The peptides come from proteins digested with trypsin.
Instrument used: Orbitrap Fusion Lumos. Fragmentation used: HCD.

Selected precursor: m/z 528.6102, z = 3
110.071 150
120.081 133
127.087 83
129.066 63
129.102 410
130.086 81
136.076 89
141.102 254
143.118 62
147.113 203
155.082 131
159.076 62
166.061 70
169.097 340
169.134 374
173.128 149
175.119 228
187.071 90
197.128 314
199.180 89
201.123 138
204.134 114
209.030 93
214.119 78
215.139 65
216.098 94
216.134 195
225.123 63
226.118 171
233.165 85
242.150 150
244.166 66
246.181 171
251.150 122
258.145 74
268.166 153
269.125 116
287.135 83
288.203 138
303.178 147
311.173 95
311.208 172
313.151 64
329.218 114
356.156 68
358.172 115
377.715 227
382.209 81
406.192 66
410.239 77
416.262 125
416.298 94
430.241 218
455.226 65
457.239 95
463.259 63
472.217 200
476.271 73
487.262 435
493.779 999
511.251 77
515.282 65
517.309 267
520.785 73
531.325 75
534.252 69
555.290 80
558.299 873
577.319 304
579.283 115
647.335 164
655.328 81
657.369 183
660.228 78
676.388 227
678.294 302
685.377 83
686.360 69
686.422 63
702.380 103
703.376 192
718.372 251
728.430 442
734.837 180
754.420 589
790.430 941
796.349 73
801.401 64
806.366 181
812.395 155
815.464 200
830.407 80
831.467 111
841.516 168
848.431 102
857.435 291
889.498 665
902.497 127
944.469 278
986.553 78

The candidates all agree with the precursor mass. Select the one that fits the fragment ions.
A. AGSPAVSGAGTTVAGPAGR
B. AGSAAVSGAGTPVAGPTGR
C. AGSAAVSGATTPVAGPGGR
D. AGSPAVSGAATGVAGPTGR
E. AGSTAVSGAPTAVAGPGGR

Option B: AGSAAVSGAGTPVAGPTGR.

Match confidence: 0.99
Labelled peaks: {"175.119": "y1", "430.241": "y4", "487.262": "y5", "558.299": "y6", "657.369": "y7", "754.420": "y8", "377.715": "y8++", "129.066": "b2", "216.098": "b3", "287.135": "b4", "358.172": "b5", "457.239": "b6", "830.407": "b11", "555.290": "y13-H2O++", "269.125": "b4-H2O", "812.395": "b11-H2O", "226.118": "internal-AGP", "242.150": "internal-AAV", "258.145": "internal-AVS", "268.166": "internal-PVA", "313.151": "internal-GPTG"}